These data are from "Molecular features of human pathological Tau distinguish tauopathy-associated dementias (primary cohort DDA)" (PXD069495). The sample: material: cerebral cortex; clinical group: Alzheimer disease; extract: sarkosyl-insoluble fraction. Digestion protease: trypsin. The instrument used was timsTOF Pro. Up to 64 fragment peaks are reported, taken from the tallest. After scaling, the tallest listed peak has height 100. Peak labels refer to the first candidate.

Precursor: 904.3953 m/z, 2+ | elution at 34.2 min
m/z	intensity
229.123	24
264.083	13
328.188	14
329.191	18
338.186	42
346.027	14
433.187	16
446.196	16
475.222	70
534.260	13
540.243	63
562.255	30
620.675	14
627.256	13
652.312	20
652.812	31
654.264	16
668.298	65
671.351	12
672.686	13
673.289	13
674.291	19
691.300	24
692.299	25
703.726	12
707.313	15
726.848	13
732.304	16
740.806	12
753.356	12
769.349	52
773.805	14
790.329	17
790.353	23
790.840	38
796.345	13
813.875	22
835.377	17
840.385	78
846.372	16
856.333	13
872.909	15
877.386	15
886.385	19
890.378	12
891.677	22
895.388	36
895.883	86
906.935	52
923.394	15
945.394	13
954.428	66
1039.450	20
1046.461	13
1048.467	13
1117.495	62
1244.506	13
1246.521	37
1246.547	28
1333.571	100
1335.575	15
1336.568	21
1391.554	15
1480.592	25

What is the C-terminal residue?
Arginine, i.e. R.

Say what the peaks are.
mz,ion
338.186,y2 +YR
540.243,y4 +SD
668.298,y5 +Q
769.349,y6 +T
840.385,y7 +A
954.428,y8 +N
1117.495,y9 +Y
1246.521,y10 +E
1333.571,y11 +S
1480.592,y12 +M[Oxidation]
740.806,y12 2+
790.329,y13 2+ +V
229.123,b2 +VE
328.188,b3 +V
475.222,b4 +M[Oxidation]
562.255,b5 +S
691.300,b6 +E
1039.450,b9 +YNA
673.289,b6-H2O
534.260,a5
895.388,precursor-H2O 2+
895.883,precursor-NH3 2+

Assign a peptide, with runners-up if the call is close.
{"VEVM[Oxidation]SEYNATQSDYR": "99%"}

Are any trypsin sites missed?
There are none.

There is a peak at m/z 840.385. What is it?
m/z 840.385 is identified as y7, representing the last 7 residues (ATQSDYR), charge 1+.

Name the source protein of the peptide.
Syntaxin-1A (STX1A, Q16623), residues 128 to 142.

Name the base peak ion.
The ion y11 accounts for m/z 1333.571: the last 11 residues (SEYNATQSDYR), charge 1+.